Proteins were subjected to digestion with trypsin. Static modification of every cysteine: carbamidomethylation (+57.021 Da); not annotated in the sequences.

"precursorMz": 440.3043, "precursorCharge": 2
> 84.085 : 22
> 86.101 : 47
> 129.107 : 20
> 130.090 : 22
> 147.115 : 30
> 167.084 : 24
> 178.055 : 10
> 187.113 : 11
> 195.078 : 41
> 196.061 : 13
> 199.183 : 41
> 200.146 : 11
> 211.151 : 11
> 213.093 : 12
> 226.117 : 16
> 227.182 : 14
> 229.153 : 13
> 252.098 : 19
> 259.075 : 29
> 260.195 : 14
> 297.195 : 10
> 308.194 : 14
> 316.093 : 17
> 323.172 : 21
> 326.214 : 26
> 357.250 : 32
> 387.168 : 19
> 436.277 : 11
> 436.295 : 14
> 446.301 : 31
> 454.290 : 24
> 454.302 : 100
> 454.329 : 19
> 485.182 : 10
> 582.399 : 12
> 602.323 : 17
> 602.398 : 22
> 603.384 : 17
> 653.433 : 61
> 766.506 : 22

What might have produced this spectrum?
LLAKPPLK (0.99)

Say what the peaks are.
147.115 [y1]; 260.195 [y2]; 357.250 [y3]; 454.302 [y4]; 582.399 [y5]; 653.433 [y6]; 766.506 [y7]; 436.295 [y4-H2O]; 602.398 [b6-H2O]; 603.384 [b6-NH3]; 199.183 [a2]; 297.195 [internal AKP]; 308.194 [internal PPL]

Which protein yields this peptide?
Glycolate oxidase subunit GlcD (glcD, A0AAE7P5E9, Helicobacter pylori), residues 213 to 220; number of other genes with the same peptide: 19.